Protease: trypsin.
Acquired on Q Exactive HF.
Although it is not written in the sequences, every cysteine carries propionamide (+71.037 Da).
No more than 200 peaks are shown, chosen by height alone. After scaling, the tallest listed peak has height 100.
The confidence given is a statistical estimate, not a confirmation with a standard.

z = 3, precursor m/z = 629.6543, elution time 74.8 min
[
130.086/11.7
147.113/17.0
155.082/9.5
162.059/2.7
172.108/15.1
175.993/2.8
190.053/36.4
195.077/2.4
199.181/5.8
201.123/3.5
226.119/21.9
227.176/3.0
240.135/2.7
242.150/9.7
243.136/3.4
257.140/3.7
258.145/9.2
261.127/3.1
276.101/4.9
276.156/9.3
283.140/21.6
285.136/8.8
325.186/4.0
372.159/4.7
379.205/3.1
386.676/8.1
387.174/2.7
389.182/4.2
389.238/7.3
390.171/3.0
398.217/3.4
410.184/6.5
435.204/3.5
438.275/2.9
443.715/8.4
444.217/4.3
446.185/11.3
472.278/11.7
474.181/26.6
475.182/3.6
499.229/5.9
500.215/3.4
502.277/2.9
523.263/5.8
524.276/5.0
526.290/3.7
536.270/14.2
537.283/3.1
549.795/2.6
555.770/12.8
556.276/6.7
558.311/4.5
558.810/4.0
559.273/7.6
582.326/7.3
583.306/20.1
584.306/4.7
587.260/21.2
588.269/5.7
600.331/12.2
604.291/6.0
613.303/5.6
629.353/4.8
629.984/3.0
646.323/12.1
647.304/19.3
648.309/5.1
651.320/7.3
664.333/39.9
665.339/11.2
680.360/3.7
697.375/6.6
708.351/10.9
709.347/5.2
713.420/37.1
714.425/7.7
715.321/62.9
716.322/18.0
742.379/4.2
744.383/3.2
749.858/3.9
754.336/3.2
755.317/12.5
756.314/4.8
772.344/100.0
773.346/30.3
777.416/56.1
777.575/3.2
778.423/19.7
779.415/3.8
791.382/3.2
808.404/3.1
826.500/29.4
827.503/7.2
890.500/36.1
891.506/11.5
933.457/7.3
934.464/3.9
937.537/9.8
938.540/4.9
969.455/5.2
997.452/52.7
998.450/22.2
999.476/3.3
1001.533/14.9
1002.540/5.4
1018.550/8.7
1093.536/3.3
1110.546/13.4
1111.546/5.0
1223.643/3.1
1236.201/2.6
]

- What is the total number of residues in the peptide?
  It contains 15 residues.

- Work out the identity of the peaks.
  772.344 b6, 715.321 b5, 777.416 y6, 997.452 b8, 664.333 y5, 713.420 y6-CH4SO, 190.053 b1, 890.500 y7, 773.346 b6 13C, 826.500 y7-CH4SO, 474.181 b3, 998.450 b8 13C, 226.119 internal PQ, 283.140 internal QGP, 587.260 b4, 778.423 y6 13C, 647.304 y5-NH3, 716.322 b5 13C, 147.113 y1, 1001.533 y8-NH3, 536.270 y4, 1110.546 b9, 555.770 b9^2, 755.317 b6-NH3, 600.331 y5-CH4SO, 646.323 y5-H2O, 472.278 y4-CH4SO, 130.086 y1-NH3, 891.506 y7 13C, 446.185 a3, 665.339 y5 13C, 242.150 internal LQ, 155.082 internal GP, 276.156 y2, 258.145 y2-H2O, 285.136 b4-H2O^2, 1018.550 y8, 386.676 b6^2, 714.425 y6-CH4SO 13C, 933.457 b8-CH4SO, 389.238 y3, 651.320 b5-CH4SO, 827.503 y7-CH4SO 13C, 556.276 b9^2 13C, 410.184 b3-CH4SO, 499.229 b8^2, 199.181 internal LL-CO, 523.263 b4-CH4SO, 588.269 b4 13C, 1002.540 y8-NH3 13C, 969.455 a8, 648.309 y5-NH3 13C, 1111.546 b9 13C, 276.101 internal QM[Oxidation], 756.314 b6-NH3 13C, 372.159 internal M[Oxidation]LE-H2O, 558.311 y9^2, 389.182 internal LQM[Oxidation], 558.810 y9^2 13C, 749.858 b12^2, 934.464 b8-CH4SO 13C, 475.182 b3 13C, 435.204 b7^2, 243.136 internal LE, 398.217 internal FHL, 754.336 b6-H2O, 379.205 internal HLQ, 261.127 internal M[Oxidation]L, 390.171 internal M[Oxidation]LE, 227.176 internal LL, 162.059 a1, 387.174 b6^2 13C, 549.795 y9-NH3^2

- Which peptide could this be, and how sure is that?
  [Acetyl]-M[Oxidation]FHLQGPQLLQM[Oxidation]LEK
Confidence: almost certain

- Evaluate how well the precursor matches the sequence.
  Taking 629.6550 as the calculated m/z, the error equals -1.0 ppm.

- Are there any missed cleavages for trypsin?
  There are none.

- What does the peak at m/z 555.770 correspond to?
  At m/z 555.770 the ion is b9^2, which denotes the first 9 residues (MFHLQGPQL), charge 2+.